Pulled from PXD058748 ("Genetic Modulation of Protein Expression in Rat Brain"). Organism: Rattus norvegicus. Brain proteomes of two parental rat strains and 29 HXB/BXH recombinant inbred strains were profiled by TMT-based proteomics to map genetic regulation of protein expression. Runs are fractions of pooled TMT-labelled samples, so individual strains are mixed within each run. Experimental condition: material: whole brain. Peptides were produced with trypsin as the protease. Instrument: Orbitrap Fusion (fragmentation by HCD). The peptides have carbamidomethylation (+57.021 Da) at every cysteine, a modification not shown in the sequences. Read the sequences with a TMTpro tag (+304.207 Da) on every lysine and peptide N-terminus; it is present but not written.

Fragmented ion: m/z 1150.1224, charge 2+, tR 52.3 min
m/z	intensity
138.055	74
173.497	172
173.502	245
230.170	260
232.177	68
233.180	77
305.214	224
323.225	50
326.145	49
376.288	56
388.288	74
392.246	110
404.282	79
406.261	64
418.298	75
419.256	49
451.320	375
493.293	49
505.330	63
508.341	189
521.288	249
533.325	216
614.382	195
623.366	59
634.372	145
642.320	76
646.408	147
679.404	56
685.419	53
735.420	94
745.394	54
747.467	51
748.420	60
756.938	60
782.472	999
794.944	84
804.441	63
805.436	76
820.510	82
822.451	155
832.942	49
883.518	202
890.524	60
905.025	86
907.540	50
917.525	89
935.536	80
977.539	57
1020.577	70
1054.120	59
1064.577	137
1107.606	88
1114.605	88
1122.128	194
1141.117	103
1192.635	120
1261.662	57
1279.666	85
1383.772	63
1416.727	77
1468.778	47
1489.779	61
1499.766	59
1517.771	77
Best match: SELTSIEQSHTPAYK
Est. probability: 99%
Runners-up: none in contention
Modified residues: only the fixed ones
Share of listed intensity explained: 55%
Neutral mass: 2298.230 Da
Residues the ladder does not order: none
Labelled peaks:
138.055	74	?
173.497	172	?
173.502	245	?
230.170	260	?
232.177	68	?
233.180	77	?
305.214	224	cleaved tag
323.225	50	?
326.145	49	SHT internal
376.288	56	?
388.288	74	?
392.246	110	b1
404.282	79	?
406.261	64	?
418.298	75	?
419.256	49	?
451.320	375	y1
493.293	49	a2
505.330	63	?
508.341	189	?
521.288	249	b2
533.325	216	?
614.382	195	y2
623.366	59	?
634.372	145	b3
642.320	76	?
646.408	147	?
679.404	56	?
685.419	53	y3
735.420	94	b4
745.394	54	?
747.467	51	?
748.420	60	?
756.938	60	?
782.472	999	y4
794.944	84	?
804.441	63	b5-H2O
805.436	76	?
820.510	82	?
822.451	155	b5
832.942	49	?
883.518	202	y5
890.524	60	?
905.025	86	?
907.540	50	a6
917.525	89	b6-H2O
935.536	80	b6
977.539	57	?
1020.577	70	y6
1054.120	59	?
1064.577	137	b7
1107.606	88	y7
1114.605	88	?
1122.128	194	?
1141.117	103	precursor-H2O++
1192.635	120	b8
1261.662	57	b9-H2O
1279.666	85	b9
1383.772	63	?
1416.727	77	b10
1468.778	47	?
1489.779	61	a11
1499.766	59	b11-H2O
1517.771	77	b11